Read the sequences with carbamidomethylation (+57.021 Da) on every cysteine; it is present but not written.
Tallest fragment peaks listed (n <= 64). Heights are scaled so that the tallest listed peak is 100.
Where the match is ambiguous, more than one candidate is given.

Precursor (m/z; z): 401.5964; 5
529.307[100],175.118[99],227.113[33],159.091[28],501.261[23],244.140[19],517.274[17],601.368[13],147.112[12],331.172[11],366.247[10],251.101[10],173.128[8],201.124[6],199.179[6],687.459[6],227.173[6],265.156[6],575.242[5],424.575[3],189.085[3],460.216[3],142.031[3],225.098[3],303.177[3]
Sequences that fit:
#1 SRSEDYSHLDWVPREK (0.90)
Modified residues: none
Chemical formula: C87H130N26O29
Mass error: -2.0 ppm
Intensity explained: 53%
Taxon: Pseudomonas putida
Stretches of unproven order: S1-R2, Y6-V12, P13-E15
Annotation:
529.307[100] <y4+>,175.118[99] <?>,227.113[33] <b2-NH3+>,159.091[28] <imm. W>,501.261[23] <?>,244.140[19] <b2+>,517.274[17] <?>,601.368[13] <?>,147.112[12] <y1+>,331.172[11] <b3+>,366.247[10] <?>,251.101[10] <YS internal>,173.128[8] <?>,201.124[6] <?>,199.179[6] <?>,687.459[6] <?>,227.173[6] <?>,265.156[6] <y4++>,575.242[5] <b5+>,424.575[3] <?>,189.085[3] <?>,460.216[3] <b4+>,142.031[3] <?>,225.098[3] <SH internal>,303.177[3] <a3+>

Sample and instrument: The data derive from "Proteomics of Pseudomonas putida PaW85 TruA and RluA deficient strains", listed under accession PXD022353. The sample was prepared from Pseudomonas putida KT2440. Recorded for this sample: strain: PaW85 (KT2440 isogenic); material: whole cells; genotype: wild type; medium: M9 glucose + casamino acids; time: mid-log phase. Peptides were produced with trypsin as the protease. MS/MS acquired on LTQ Orbitrap XL.